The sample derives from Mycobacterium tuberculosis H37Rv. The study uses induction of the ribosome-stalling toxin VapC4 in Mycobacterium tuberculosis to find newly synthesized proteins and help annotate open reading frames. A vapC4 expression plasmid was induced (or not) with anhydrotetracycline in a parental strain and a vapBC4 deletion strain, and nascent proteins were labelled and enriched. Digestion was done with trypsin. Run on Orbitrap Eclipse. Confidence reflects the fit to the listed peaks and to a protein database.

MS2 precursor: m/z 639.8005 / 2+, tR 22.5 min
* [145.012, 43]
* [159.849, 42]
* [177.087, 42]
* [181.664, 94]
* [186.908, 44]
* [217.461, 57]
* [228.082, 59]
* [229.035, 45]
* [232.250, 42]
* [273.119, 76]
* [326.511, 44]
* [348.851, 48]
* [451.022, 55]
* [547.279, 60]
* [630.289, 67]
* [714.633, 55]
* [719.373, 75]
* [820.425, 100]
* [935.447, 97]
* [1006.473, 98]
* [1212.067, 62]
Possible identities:
- SGQADTATTAEAR	probable
Theoretical neutral mass: 1277.5848 Da
Mass error: +1.3 ppm
Intensity explained: 39%
From protein: UPF0073 membrane protein Rv1085c (Rv1085c, P9WFN7)
Location: 2-14
Taxon: Mycobacterium tuberculosis
Neutral mass: 1277.586 Da
Residues the ladder does not order: S1-Q3, A7-T8, T9-R13
Peak identities: [(273.12, "b3"), (547.28, "y5"), (719.37, "y7"), (820.43, "y8"), (935.45, "y9"), (1006.47, "y10")]